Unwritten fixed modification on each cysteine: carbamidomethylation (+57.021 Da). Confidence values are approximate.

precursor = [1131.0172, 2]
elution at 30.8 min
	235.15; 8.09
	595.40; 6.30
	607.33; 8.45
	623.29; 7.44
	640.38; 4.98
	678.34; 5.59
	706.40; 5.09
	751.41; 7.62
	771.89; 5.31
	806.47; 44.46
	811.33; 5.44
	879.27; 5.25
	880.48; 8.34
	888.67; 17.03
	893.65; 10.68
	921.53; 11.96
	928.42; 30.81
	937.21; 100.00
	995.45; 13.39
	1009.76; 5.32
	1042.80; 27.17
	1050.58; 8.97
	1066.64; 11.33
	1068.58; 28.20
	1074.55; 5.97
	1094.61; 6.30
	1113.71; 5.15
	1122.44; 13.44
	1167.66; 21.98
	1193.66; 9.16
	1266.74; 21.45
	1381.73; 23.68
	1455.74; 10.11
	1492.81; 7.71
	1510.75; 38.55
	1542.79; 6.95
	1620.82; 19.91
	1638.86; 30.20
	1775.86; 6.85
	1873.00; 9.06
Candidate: ICDPHQEDVVFDFRGDSPK (prob. 99%)
PTMs: only the fixed ones | Elemental formula: C98H145N27O33S | Theoretical neutral mass: 2260.0219 Da | Bond coverage: 12 of 18 | Measured neutral mass: 2260.020 Da
Matched peaks:
	235.15; 8.09 unassigned
	595.40; 6.30 a5
	607.33; 8.45 unassigned
	623.29; 7.44 b5
	640.38; 4.98 unassigned
	678.34; 5.59 unassigned
	706.40; 5.09 unassigned
	751.41; 7.62 b6
	771.89; 5.31 unassigned
	806.47; 44.46 y7
	811.33; 5.44 unassigned
	879.27; 5.25 unassigned
	880.48; 8.34 b7
	888.67; 17.03 y15++
	893.65; 10.68 unassigned
	921.53; 11.96 y8
	928.42; 30.81 unassigned
	937.21; 100.00 y16++
	995.45; 13.39 b8
	1009.76; 5.32 b17++
	1042.80; 27.17 unassigned
	1050.58; 8.97 y9-H2O
	1066.64; 11.33 unassigned
	1068.58; 28.20 y9
	1074.55; 5.97 y18++
	1094.61; 6.30 b9
	1113.71; 5.15 unassigned
	1122.44; 13.44 unassigned
	1167.66; 21.98 y10
	1193.66; 9.16 b10
	1266.74; 21.45 y11
	1381.73; 23.68 y12
	1455.74; 10.11 b12
	1492.81; 7.71 y13-H2O
	1510.75; 38.55 y13
	1542.79; 6.95 unassigned
	1620.82; 19.91 y14-H2O
	1638.86; 30.20 y14
	1775.86; 6.85 y15
	1873.00; 9.06 y16

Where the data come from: Experimental condition: run type: fraction series; organism: Candidatus Nanohaloarchaeum antarcticus with Halorubrum lacusprofundi (enrichment co-culture); material: cells (whole cell protein extract); extract: SDS-PAGE gel slice, in-gel trypsin digest; fraction: gel slice 95-175 kDa. The sample was digested using trypsin. The data come from Orbitrap Fusion Lumos. Expect fragment mass errors of up to 0.5 m/z.